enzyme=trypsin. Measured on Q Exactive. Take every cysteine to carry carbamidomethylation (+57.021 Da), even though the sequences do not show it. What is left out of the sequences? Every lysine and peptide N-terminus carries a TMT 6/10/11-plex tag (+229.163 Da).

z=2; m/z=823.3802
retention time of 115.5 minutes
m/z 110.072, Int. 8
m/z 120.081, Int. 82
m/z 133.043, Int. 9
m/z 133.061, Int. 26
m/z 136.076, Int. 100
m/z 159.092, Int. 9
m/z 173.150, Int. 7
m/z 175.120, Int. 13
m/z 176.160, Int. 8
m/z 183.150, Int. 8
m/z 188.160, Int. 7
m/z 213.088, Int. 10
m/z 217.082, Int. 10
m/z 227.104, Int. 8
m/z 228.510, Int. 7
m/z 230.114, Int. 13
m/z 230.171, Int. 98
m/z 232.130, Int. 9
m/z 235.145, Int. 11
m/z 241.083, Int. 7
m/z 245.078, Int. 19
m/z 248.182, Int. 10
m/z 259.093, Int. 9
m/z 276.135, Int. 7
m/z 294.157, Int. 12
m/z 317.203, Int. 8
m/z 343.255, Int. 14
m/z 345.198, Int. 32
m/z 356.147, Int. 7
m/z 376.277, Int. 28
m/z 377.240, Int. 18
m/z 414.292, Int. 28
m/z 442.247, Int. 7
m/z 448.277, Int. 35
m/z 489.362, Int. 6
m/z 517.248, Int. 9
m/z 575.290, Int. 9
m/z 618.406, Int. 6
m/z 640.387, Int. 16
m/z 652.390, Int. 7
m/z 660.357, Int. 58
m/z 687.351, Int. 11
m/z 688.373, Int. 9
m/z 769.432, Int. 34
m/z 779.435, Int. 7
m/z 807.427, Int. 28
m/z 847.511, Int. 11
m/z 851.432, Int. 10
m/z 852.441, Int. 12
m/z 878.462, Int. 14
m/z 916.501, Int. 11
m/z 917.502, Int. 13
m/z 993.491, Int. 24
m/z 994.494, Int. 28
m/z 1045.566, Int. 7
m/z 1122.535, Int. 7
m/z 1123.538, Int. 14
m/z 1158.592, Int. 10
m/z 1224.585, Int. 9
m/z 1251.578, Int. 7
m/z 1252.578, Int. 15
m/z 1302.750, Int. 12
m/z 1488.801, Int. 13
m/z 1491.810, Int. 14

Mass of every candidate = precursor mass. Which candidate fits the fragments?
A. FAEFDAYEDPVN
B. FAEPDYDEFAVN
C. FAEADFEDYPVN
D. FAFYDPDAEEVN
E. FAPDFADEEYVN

Selected: E, FAPDFADEEYVN. Matched b and y ions by option: 4 for A, 4 for B, 4 for C, 4 for D and 10 for E.

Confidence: firm
Peaks accounted for: 133.061 -> y1+, 232.130 -> y2+, 377.240 -> b1+, 448.277 -> b2+, 660.357 -> b4+, 807.427 -> b5+, 878.462 -> b6+, 993.491 -> b7+, 1122.535 -> b8+, 1251.578 -> b9+, 779.435 -> a5+, 120.081 -> imm F, 136.076 -> imm Y, 230.171 -> tag ion, 994.494 -> b7+ iso1